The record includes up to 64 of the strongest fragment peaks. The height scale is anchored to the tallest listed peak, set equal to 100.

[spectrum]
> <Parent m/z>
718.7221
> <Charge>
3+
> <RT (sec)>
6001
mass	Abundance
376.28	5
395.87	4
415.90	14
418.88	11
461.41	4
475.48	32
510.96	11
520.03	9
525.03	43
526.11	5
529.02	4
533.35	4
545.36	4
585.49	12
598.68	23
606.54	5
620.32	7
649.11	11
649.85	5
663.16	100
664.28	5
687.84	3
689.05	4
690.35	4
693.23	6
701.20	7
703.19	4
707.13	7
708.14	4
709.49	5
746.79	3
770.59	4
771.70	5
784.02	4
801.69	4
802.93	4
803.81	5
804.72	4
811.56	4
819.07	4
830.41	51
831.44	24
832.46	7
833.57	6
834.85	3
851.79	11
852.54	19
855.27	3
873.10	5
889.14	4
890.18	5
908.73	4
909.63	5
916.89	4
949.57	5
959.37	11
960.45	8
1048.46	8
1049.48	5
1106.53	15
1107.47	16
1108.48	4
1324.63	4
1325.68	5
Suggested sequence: (+229.16)-QHLC(+125.05)LVFEPLSMNLR (99%)
Molecular formula: C94[13C]4H157N24[15N]O25S2 | Calculated monoisotopic mass: 2153.1328 Da | Backbone bonds with an ion: 7 of 14 | Residues whose order the peaks leave open: Q1-C4, P9-L10, M12-R15
Identified fragments: 415.90 y7^2 | 418.88 b4^2 | 475.48 b5^2 | 525.03 b6^2 | 533.35 y4 | 598.68 b7^2 | 620.32 y5 | 663.16 b8^2 | 811.56 b11^2 | 830.41 y7 or y13^2 | 949.57 b5 | 959.37 y8 | 960.45 y8 M+1 | 1048.46 b6 | 1049.48 b6 M+1 | 1106.53 y9 | 1324.63 b8

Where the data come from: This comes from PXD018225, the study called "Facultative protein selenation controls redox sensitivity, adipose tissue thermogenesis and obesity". Organism(s): Mus musculus. Proteins were proteolysed with trypsin. Run on LTQ Orbitrap Velos, fragmented with CID. Fragment masses are of low resolution, good to about 0.5 m/z.